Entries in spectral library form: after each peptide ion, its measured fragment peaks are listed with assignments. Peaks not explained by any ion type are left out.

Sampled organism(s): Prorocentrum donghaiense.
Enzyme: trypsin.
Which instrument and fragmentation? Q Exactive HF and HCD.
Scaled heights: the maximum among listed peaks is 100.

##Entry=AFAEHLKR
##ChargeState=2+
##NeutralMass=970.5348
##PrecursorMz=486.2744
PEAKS
productMz = 110.072 abundance = 33 id = imm. H
productMz = 112.087 abundance = 7 id = imm. R-NH3
productMz = 120.081 abundance = 100 id = imm. F
productMz = 158.092 abundance = 6 id = y1-NH3
productMz = 175.119 abundance = 98 id = y1
productMz = 191.117 abundance = 90 id = a2
productMz = 219.112 abundance = 45 id = b2
productMz = 251.149 abundance = 6 id = int(HL)
productMz = 290.151 abundance = 11 id = b3
productMz = 303.212 abundance = 13 id = y2
productMz = 416.294 abundance = 19 id = y3
productMz = 553.355 abundance = 35 id = y4
productMz = 664.391 abundance = 4 id = y5-H2O
productMz = 682.397 abundance = 21 id = y5
productMz = 753.436 abundance = 53 id = y6
Posterior probability: 99%

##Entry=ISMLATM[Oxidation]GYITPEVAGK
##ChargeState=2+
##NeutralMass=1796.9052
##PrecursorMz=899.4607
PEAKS
productMz = 104.053 abundance = 45 id = imm. M
productMz = 129.102 abundance = 14 id = y1-H2O
productMz = 130.086 abundance = 6 id = y1-NH3
productMz = 136.076 abundance = 4 id = imm. Y
productMz = 147.113 abundance = 11 id = y1
productMz = 173.128 abundance = 5 id = a2
productMz = 183.112 abundance = 5 id = b2-H2O
productMz = 185.128 abundance = 6 id = int(LA)
productMz = 186.123 abundance = 6 id = y2-H2O
productMz = 191.084 abundance = 3 id = int(SM-CO)
productMz = 199.107 abundance = 4 id = int(TP)
productMz = 201.123 abundance = 17 id = b2
productMz = 204.134 abundance = 29 id = y2
productMz = 217.136 abundance = 11 id = int(ML-CO)
productMz = 219.079 abundance = 15 id = int(SM)
productMz = 227.102 abundance = 11 id = int(PE)
productMz = 231.080 abundance = 3 id = int(TM[Oxidation]-H2O)
productMz = 245.131 abundance = 9 id = int(ML)
productMz = 249.090 abundance = 6 id = int(TM[Oxidation])
productMz = 275.171 abundance = 48 id = y3
productMz = 306.111 abundance = 3 id = int(TM[Oxidation]G)
productMz = 314.152 abundance = 64 id = b3-H2O
productMz = 316.170 abundance = 6 id = int(MLA)
productMz = 326.170 abundance = 14 id = int(PEV)
productMz = 328.150 abundance = 4 id = int(TPE)
productMz = 332.163 abundance = 43 id = b3
productMz = 368.127 abundance = 5 id = int(M[Oxidation]GY)
productMz = 374.239 abundance = 22 id = y4
productMz = 397.208 abundance = 10 id = int(PEVA)
productMz = 403.200 abundance = 21 id = int(SMLA)
productMz = 445.248 abundance = 6 id = b4
productMz = 516.281 abundance = 4 id = b5
productMz = 582.323 abundance = 4 id = y6-H2O
productMz = 599.324 abundance = 4 id = b6-H2O
productMz = 600.334 abundance = 100 id = y6
productMz = 701.381 abundance = 42 id = y7
productMz = 814.465 abundance = 24 id = y8
productMz = 977.526 abundance = 9 id = y9
productMz = 1034.549 abundance = 34 id = y10
productMz = 1117.584 abundance = 8 id = y11-CH4SO
productMz = 1181.586 abundance = 11 id = y11
productMz = 1218.631 abundance = 13 id = y12-CH4SO
productMz = 1282.633 abundance = 14 id = y12
productMz = 1289.671 abundance = 9 id = y13-CH4SO
productMz = 1353.672 abundance = 12 id = y13
Posterior probability: 99%

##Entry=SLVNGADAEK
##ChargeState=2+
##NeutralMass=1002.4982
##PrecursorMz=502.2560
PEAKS
productMz = 129.102 abundance = 23 id = y1-H2O
productMz = 130.086 abundance = 4 id = y1-NH3
productMz = 147.112 abundance = 7 id = y1
productMz = 173.128 abundance = 100 id = a2
productMz = 201.123 abundance = 43 id = b2
productMz = 276.157 abundance = 3 id = y2
productMz = 347.192 abundance = 8 id = y3
productMz = 462.218 abundance = 3 id = y4
productMz = 590.277 abundance = 12 id = y6
productMz = 687.296 abundance = 8 id = y7-NH3
productMz = 704.315 abundance = 20 id = y7
productMz = 803.388 abundance = 19 id = y8
Posterior probability: 99%

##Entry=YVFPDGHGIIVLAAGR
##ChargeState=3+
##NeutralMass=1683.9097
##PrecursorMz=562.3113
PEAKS
productMz = 110.071 abundance = 11 id = imm. H
productMz = 120.081 abundance = 28 id = imm. F
productMz = 136.075 abundance = 100 id = imm. Y
productMz = 167.092 abundance = 2 id = int(GH-CO)
productMz = 175.118 abundance = 7 id = y1
productMz = 185.164 abundance = 2 id = int(IV-CO)
productMz = 195.087 abundance = 6 id = int(GH)
productMz = 213.159 abundance = 2 id = int(IV)
productMz = 235.143 abundance = 86 id = a2
productMz = 252.107 abundance = 2 id = int(GHG)
productMz = 263.138 abundance = 25 id = b2
productMz = 303.175 abundance = 3 id = y3
productMz = 374.214 abundance = 12 id = y4
productMz = 407.164 abundance = 3 id = int(PDGH)
productMz = 464.185 abundance = 2 id = int(PDGHG)
productMz = 487.296 abundance = 14 id = y5
productMz = 577.269 abundance = 3 id = int(PDGHGI)
productMz = 586.365 abundance = 10 id = y6
productMz = 699.447 abundance = 15 id = y7
productMz = 812.528 abundance = 6 id = y8
productMz = 869.552 abundance = 24 id = y9
productMz = 1006.605 abundance = 2 id = y10
productMz = 1063.621 abundance = 2 id = y11
productMz = 1178.654 abundance = 3 id = y12
Posterior probability: 99%

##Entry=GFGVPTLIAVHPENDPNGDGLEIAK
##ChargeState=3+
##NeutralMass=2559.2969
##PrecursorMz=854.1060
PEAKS
productMz = 110.071 abundance = 9 id = imm. H
productMz = 120.081 abundance = 25 id = imm. F
productMz = 129.102 abundance = 68 id = y1-H2O
productMz = 130.086 abundance = 4 id = y1-NH3
productMz = 147.113 abundance = 7 id = y1
productMz = 157.133 abundance = 5 id = int(IA-CO)
productMz = 171.113 abundance = 11 id = int(AV)
productMz = 177.102 abundance = 41 id = a2
productMz = 181.097 abundance = 9 id = int(PT-H2O)
productMz = 185.128 abundance = 5 id = int(IA)
productMz = 199.107 abundance = 12 id = int(PT)
productMz = 201.123 abundance = 2 id = y2-NH3
productMz = 205.097 abundance = 48 id = b2
productMz = 218.150 abundance = 12 id = y2
productMz = 262.118 abundance = 100 id = b3
productMz = 294.180 abundance = 12 id = int(PTL-H2O)
productMz = 308.171 abundance = 5 id = int(AVH)
productMz = 312.191 abundance = 14 id = int(PTL)
productMz = 331.236 abundance = 7 id = y3
productMz = 333.191 abundance = 52 id = a4
productMz = 361.185 abundance = 11 id = b4
productMz = 397.279 abundance = 7 id = int(LIAV)
productMz = 421.255 abundance = 4 id = int(IAVH)
productMz = 425.274 abundance = 8 id = int(PTLI)
productMz = 460.275 abundance = 4 id = y4
productMz = 496.312 abundance = 12 id = int(PTLIA)
productMz = 595.382 abundance = 11 id = int(PTLIAV)
productMz = 630.382 abundance = 13 id = y6
productMz = 802.433 abundance = 4 id = y8
productMz = 1013.525 abundance = 29 id = y10
productMz = 1043.513 abundance = 2 id = y20-NH3(2+)
productMz = 1100.563 abundance = 9 id = y21(2+)
productMz = 1242.579 abundance = 2 id = y12
productMz = 1451.646 abundance = 2 id = y14-NH3
productMz = 1468.684 abundance = 23 id = y14
productMz = 1605.761 abundance = 6 id = y15
Posterior probability: 99%